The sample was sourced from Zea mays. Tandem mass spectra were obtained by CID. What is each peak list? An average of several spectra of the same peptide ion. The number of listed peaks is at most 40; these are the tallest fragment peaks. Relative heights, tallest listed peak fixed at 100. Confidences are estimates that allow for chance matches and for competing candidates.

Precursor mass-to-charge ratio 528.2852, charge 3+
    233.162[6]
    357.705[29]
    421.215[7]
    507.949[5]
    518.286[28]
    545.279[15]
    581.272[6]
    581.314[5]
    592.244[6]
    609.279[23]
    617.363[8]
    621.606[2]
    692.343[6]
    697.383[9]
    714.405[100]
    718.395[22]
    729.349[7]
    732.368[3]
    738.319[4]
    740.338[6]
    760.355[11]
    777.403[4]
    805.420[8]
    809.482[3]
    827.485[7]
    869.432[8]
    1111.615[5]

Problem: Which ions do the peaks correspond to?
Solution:
y5: 518.29
y6: 617.36
y7: 714.41
y7(2+): 357.71
y8: 827.49
y10: 1111.62
y13(2+): 718.40
b5: 609.28
b7: 869.43
y7-NH3: 697.38
y8-H2O: 809.48
b5-CH4SO: 545.28
b5-NH3: 592.24
b6-CH4SO: 692.34
b6-H2O: 738.32
b7-CH4SO: 805.42
a5: 581.27

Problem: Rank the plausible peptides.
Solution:
#1 M(+15.99)PNLHFLPVNLGSK (confidence 99%)

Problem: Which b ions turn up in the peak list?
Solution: b5 and b7.

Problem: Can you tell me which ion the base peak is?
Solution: The peak at m/z 714.405 is the ion y7, which here means the last 7 residues (PVNLGSK), charge 1+.

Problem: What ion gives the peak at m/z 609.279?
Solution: What appears at m/z 609.279 is b5, namely the first 5 residues (MPNLH), charge 1+.

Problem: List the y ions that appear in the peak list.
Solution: y5, y6, y7, y8, y10 and y13.